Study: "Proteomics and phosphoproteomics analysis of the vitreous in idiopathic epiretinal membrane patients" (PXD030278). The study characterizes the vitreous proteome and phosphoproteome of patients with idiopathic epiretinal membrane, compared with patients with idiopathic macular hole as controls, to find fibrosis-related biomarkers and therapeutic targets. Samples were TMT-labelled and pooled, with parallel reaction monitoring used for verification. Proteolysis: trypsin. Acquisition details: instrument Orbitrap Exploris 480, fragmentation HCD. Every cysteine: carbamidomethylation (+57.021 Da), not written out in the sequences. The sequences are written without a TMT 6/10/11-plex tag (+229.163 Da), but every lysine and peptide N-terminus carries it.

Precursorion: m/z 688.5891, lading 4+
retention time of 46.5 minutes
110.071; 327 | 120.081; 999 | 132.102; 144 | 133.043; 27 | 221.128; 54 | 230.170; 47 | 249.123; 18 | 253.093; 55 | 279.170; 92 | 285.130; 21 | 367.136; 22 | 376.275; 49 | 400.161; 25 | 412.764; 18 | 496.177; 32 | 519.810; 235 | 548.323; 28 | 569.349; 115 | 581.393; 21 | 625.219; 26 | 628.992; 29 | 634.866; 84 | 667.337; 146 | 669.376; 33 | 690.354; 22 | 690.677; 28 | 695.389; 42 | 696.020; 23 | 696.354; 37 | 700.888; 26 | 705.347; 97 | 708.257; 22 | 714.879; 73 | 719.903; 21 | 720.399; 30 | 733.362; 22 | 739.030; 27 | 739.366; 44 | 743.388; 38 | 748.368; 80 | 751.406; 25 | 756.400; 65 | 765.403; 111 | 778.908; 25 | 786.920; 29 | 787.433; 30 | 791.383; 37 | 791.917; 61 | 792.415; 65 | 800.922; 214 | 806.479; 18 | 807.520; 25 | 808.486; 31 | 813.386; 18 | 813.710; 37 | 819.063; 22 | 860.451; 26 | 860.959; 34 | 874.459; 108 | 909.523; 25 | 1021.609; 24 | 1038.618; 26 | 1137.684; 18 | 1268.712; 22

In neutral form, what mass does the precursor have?
By the relation M = (m/z − 1.00728) × 4, M is 2750.327 Da.

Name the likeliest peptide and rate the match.
LVRPEVDVMCTAFHDNEETFL
ID confidence: almost certain, 99%

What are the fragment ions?
110.071 imm(H); 120.081 imm(F); 132.102 y1; 133.043 imm(C(cam)); 221.128 int TF-28; 230.170 intact tag; 249.123 int TF; 253.093 int HD; 279.170 y2; 367.136 int HDN; 400.161 int FHD; 412.764 b5^2; 496.177 int HDNE; 519.810 b7^2; 569.349 b8^2; 581.393 b3-17; 628.992 b14^3; 634.866 b9^2; 667.337 b15^3; 705.347 b16^3; 714.879 b10^2; 748.368 b17^3; 756.400 b11-18^2; 765.403 b11^2; 791.383 b18^3; 791.917 b12-18^2; 792.415 b12-17^2; 800.922 b12^2; 874.459 b13^2; 1038.618 b7; 1137.684 b8; 1268.712 b9

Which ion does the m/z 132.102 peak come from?
The signal at m/z 132.102 corresponds to y1, namely the last residue (L), charge 1+.

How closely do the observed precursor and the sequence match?
+0.9 ppm, based on a calculated m/z of 688.5884.

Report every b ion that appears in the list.
b5, b7, b8, b9, b10, b11, b12, b13, b14, b15, b16, b17 and b18.

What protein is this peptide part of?
Albumin (ALB, P02768), residues 139 to 159.